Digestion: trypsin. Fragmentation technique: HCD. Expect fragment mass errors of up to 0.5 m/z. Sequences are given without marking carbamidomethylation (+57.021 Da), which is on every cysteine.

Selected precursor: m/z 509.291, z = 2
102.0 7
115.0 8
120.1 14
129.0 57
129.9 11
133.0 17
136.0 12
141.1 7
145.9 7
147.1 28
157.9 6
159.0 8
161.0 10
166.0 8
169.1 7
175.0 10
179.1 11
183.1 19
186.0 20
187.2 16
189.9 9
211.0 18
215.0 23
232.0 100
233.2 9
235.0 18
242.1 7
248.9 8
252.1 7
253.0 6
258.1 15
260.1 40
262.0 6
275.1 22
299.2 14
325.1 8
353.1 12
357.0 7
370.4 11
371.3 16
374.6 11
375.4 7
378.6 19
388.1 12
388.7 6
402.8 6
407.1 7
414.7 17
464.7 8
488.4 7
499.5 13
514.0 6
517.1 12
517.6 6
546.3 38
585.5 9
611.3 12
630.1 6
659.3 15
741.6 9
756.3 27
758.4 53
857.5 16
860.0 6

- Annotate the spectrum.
    129.0 y1-H2O
  133.0 a1
  147.1 y1
  232.0 a2
  242.1 b2-H2O
  260.1 b2
  275.1 y2
  388.1 y3
  517.1 b4
  630.1 b5
  758.4 y6
  857.5 y7

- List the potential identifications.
  CVEQILKK
Estimated confidence: firm, 99%